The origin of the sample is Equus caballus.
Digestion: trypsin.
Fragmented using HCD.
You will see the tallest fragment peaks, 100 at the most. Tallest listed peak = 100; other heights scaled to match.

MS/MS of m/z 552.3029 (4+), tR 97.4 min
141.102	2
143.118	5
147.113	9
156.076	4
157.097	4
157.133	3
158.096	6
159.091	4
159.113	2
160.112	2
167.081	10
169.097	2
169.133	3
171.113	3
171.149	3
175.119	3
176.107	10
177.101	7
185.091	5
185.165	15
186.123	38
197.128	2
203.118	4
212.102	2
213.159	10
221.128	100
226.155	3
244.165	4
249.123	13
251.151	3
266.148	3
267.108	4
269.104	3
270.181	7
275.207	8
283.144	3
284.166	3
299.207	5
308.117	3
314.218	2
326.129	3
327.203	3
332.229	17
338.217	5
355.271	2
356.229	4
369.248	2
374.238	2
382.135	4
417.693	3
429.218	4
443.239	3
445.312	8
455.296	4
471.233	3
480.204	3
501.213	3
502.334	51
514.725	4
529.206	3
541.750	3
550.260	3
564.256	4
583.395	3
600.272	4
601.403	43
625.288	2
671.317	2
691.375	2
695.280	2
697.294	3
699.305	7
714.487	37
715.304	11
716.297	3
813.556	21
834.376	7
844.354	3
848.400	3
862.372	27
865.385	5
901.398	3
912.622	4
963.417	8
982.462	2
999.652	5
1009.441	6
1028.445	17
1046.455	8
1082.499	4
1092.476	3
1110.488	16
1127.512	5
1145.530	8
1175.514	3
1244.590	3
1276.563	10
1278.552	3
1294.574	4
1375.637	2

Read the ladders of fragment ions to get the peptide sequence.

For the precursor at m/z 552.3029 in charge state 4+, the neutral mass is 2205.182 Da.

y series, C-terminal end first, starting from the mass of water plus a proton (19.018):
y1 147.113: +128.095 = K
y2 275.207: +128.094 = K
y3 332.229: +57.022 = G
y4 445.312: +113.083 = L/I
y5 502.334: +57.022 = G
y6 601.403: +99.069 = V
y7 714.487: +113.084 = L/I
y8 813.556: +99.069 = V
y9 912.622: +99.066 = V
y10 999.652: +87.030 = S
Going from the last y ion to the whole peptide (MH+): 1206.54 = a gap (residues unknown)

We read the b series from the N-terminus, starting from a proton (1.007):
b2 249.123: +248.116 = possibly F + T (order not shown)
b ion 848.400: +599.277 = a gap (residues unknown)
b ion 963.417: +115.017 = D
b ion 1110.488: +147.071 = F
b ion 1294.574: +184.086 = possibly P + S (order not shown)

Given the precursor mass, the b ion at 1110.488 and the y ion at 999.652 break bonds that are 97.06 apart: P

Together the steps give <248.116><599.277>DFPSVVLVGLGKK, with each open stretch written as its mass. Any L could be I.

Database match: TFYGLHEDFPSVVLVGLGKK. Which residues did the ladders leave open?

248.116: TF, 248.116 by calculation
599.277: YGLHE, 599.270 by calculation
Calculated mass 2205.183 Da; observed 2205.182 Da.

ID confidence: 99%
Fragment ions: GL-CO internal (143.118), y1 (147.113), VG internal (157.097), PS-H2O internal (167.081), GL internal (171.113), PS internal (185.091), VL-CO internal (185.165), GK internal (186.123), VL internal (213.159), a2 (221.128), b2 (249.123), LH internal (251.151), HE internal (267.108), LVG internal (270.181), y2 (275.207), LGK internal (299.207), y3-H2O (314.218), VGLG internal (327.203), y3 (332.229), GLGK internal (356.229), VLVG internal (369.248), HED internal (382.135), y4 (445.312), YGLH internal (471.233), y5 (502.334), HEDF internal (529.206), y6 (601.403), y7 (714.487), y8 (813.556), b7 (848.400), y9 (912.622), b8 (963.417), y10 (999.652), a9 (1082.499), b9-H2O (1092.476), b9 (1110.488), b11-H2O (1276.563), b11 (1294.574), b12-H2O (1375.637)